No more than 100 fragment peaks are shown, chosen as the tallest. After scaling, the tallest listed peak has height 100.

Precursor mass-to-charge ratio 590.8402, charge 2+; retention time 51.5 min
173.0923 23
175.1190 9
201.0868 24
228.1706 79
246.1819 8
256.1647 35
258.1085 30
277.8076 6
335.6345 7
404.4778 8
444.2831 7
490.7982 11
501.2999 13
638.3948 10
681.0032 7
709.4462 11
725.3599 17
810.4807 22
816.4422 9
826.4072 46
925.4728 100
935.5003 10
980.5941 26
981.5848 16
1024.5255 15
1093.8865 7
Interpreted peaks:
228.1706  y_2-H2O
256.1647  int ALA
258.1085  b_3
980.5941  y_10
201.0868  b_2
173.0923  a_2
810.4807  y_8
709.4462  y_7
490.7982  y_10++
638.3948  y_6
935.5003  b_10
246.1819  y_2
Rank 1: AEGLTAHALAVK
Estimated confidence: secure, 99%
PTMs: none
Explained intensity: 52%
Bond coverage: 6 of 11
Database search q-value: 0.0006
Source protein: Histidinol dehydrogenase (hisD, O66976)
Neutral mass: 1179.666 Da

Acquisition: Sample organism: Aquifex aeolicus. Sample details: strain: VF5; material: cells; medium: SME mineral medium with H2/CO2 and thiosulfate; time: late exponential phase; extract: soluble fraction. Digestion: trypsin. The instrument was Q Exactive, and the fragmentation method was HCD.